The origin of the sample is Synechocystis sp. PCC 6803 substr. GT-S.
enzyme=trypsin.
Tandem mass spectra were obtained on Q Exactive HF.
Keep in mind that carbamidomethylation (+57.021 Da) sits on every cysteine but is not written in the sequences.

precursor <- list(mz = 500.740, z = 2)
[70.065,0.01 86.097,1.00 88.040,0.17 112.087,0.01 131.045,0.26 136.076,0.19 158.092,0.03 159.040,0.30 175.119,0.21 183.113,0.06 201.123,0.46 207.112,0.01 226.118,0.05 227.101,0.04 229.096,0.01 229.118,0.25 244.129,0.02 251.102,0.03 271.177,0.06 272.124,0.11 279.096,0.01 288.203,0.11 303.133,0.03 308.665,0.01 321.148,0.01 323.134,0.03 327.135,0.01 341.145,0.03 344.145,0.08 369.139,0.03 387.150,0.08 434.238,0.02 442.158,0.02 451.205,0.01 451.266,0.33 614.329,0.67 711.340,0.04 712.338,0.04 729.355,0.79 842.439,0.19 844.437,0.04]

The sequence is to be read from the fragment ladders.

Precursor (2+) at m/z 500.740: neutral mass 999.465 Da.

We read the y series from the C-terminus, starting from water plus a proton (19.018):
y1 175.119: +156.101 = R
y2 288.203: +113.084 = L/I
y3 451.266: +163.063 = Y
y4 614.329: +163.063 = Y
y5 729.355: +115.026 = D
y6 842.439: +113.084 = L/I
Beyond the last y ion, up to the whole peptide (MH+): 158.03 = D with the terminal +43.01

The b ladder begins at 1.007 (a proton) and is read from the N-terminus:
b1 159.040: +158.033 = D with the terminal +43.01
b2 272.124: +113.084 = L/I
b3 387.150: +115.026 = D

The matched peptide is (+43.01)-DLDYYLR, calculated mass 999.466 Da. The masses do not tell L from I, so that choice is not read from the ladders.

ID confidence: fairly confident, 90%
Marked peaks: [(175.119, "y1"), (288.203, "y2"), (451.266, "y3"), (614.329, "y4"), (729.355, "y5"), (842.439, "y6"), (159.040, "b1"), (272.124, "b2"), (387.150, "b3"), (158.092, "y1-NH3"), (271.177, "y2-NH3"), (434.238, "y3-NH3"), (711.340, "y5-H2O"), (369.139, "b3-H2O"), (131.045, "a1"), (244.129, "a2"), (201.123, "int LD-CO"), (229.118, "int LD"), (251.102, "int DY-CO"), (279.096, "int DY"), (327.135, "int YY"), (442.158, "int DYY"), (86.097, "imm. L/I"), (88.040, "imm. D"), (112.087, "imm. R-NH3"), (136.076, "imm. Y")]